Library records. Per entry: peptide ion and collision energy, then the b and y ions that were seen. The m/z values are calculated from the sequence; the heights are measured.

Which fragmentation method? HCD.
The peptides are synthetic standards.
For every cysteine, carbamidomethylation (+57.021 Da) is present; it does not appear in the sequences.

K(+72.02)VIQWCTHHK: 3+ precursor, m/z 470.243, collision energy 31
  147.113/47 "y1"
  211.119/6 "y3^2"
  261.643/3 "y4^2"
  284.172/62 "y2"
  300.192/100 "b2"
  364.211/4 "b5^2"
  413.276/42 "b3"
  421.231/32 "y3"
  522.278/42 "y4"
  541.334/27 "b4"
  727.414/9 "b5"

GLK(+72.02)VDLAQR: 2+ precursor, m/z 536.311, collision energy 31
  171.113/18 "b2"
  175.119/23 "y1"
  293.166/1 "b5^2"
  303.178/6 "y2"
  351.201/1 "y6^2"
  371.229/54 "b3"
  374.215/14 "y3"
  385.226/1 "b7^2"
  449.256/1 "b8^2"
  451.259/19 "y7^2"
  470.297/3 "b4"
  487.299/33 "y4"
  507.801/1 "y8^2"
  602.326/80 "y5"
  698.408/1 "b6"
  701.394/100 "y6"
  897.504/1 "b8"
  901.510/41 "y7"

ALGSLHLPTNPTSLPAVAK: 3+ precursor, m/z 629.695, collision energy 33
  147.113/28 "y1"
  185.128/35 "b2"
  218.150/26 "y2"
  242.150/59 "b3"
  243.158/10 "y5^2"
  317.218/17 "y3"
  329.182/8 "b4"
  442.266/56 "b5"
  485.308/100 "y5"
  579.325/35 "b6"
  598.392/17 "y6"
  685.424/66 "y7"
  692.409/83 "b7"
  750.414/9 "b15^2"
  785.933/10 "b16^2"
  786.472/35 "y8"
  851.978/7 "y17^2"
  883.525/52 "y9"
  890.509/13 "b9"
  1004.552/35 "b10"
  1195.668/24 "y12"

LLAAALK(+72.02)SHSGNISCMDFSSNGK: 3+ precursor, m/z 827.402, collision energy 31
  147.113/35 "y1"
  203.108/6 "y4^2"
  204.134/13 "y2"
  227.175/100 "b2"
  298.213/54 "b3"
  369.250/6 "b4"
  377.247/1 "b7^2"
  405.209/25 "y4"
  440.287/17 "b5"
  492.241/16 "y5"
  566.724/1 "y10^2"
  618.341/7 "b12^2"
  639.310/26 "y6"
  753.487/2 "b7"
  754.337/47 "y7"
  885.377/10 "y8"
  1082.014/5 "b20^2"
  1132.440/1 "y10"
  1139.036/5 "b21^2"
  1235.674/5 "b12"
  1245.524/4 "y11"

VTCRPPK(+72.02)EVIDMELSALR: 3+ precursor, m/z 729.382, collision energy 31
  175.119/100 "y1"
  201.123/78 "b2"
  288.203/2 "y2"
  361.154/4 "b3"
  410.223/7 "y7^2"
  446.272/26 "y4"
  520.763/7 "b8^2"
  559.356/17 "y5"
  626.840/4 "b10^2"
  638.334/2 "y11^2"
  688.399/33 "y6"
  819.439/25 "y7"
  835.445/2 "y14^2"
  911.477/8 "b7"
  913.496/6 "y15^2"
  934.466/57 "y8"
  1006.513/4 "b17^2"
  1040.519/31 "b8"
  1044.035/4 "y17^2"
  1047.550/15 "y9"
  1669.883/7 "y14"

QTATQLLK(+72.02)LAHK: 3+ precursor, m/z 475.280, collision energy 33
  147.113/17 "y1"
  230.114/25 "b2"
  234.650/2 "y4^2"
  284.172/39 "y2"
  301.151/9 "b3"
  334.708/9 "y5^2"
  355.209/37 "y3"
  391.250/13 "y6^2"
  402.198/5 "b4"
  447.792/7 "y7^2"
  468.293/46 "y4"
  511.821/4 "y8^2"
  530.257/8 "b5"
  562.345/13 "y9^2"
  597.864/5 "y10^2"
  639.364/2 "b11^2"
  643.341/2 "b6"
  668.409/100 "y5"
  756.425/3 "b7"
  781.493/68 "y6"
  894.577/34 "y7"
  1022.636/5 "y8"
  1123.683/2 "y9"

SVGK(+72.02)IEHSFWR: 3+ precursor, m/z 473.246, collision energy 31
  175.119/16 "y1"
  187.108/30 "b2"
  244.129/3 "b3"
  361.198/6 "y2"
  366.682/11 "y5^2"
  487.746/15 "y7^2"
  508.267/6 "y3"
  529.269/1 "b9^2"
  587.804/11 "y8^2"
  595.299/23 "y4"
  616.315/100 "y9^2"
  665.849/3 "y10^2"
  686.372/1 "b6"
  732.358/26 "y5"
  861.400/28 "y6"
  974.484/25 "y7"
  1057.531/1 "b9"
  1231.622/1 "y9"

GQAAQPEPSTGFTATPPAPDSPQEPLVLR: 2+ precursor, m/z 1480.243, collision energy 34
  175.119/16 "y1"
  186.087/38 "b2"
  257.124/32 "b3"
  288.203/12 "y2"
  328.162/22 "b4"
  456.220/11 "b5"
  597.408/43 "y5"
  726.451/8 "y6"
  951.562/15 "y8"
  1038.594/51 "y9"
  1250.674/29 "y11"
  1418.764/13 "y13"
  1515.817/100 "y14"